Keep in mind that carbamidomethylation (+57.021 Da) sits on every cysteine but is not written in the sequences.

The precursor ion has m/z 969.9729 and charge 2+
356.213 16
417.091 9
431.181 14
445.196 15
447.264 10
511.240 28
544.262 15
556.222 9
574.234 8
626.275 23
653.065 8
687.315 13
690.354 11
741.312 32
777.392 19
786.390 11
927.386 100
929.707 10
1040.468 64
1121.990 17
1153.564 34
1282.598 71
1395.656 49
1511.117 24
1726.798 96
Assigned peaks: 626.28 = y6; 741.31 = y7 +D; 927.39 = y8 +W; 1040.47 = y9 +L; 1153.56 = y10 +L; 1282.60 = y11 +E; 1395.66 = y12 +I; 1726.80 = y15 +SDE; 544.26 = b5; 786.39 = b7 +IE; 431.18 = int VSDE; 445.20 = int SDEI
Top hit: IVSDEIELLWDDGYGSK
Confidence: confident
Modifications: none | Chemical formula: C87H131N19O31 | Mass error: +2.8 ppm | Matched intensity: 74% | Protein match: Phytyl ester synthase 1, chloroplastic (PES1, Q9ZVN2) | Residues: 74-90 | Taxon: Arabidopsis thaliana | Precursor neutral mass: 1937.931 Da | Stretches of unproven order: I1-V2, S3-E5, D12-K17

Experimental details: The sample was taken from Arabidopsis thaliana. The sample: strain: Col-0; time: 2.5 weeks growth; medium: soil, 16 hour photoperiod. Digestion protease: trypsin. The experiment used Q Exactive as its mass spectrometer.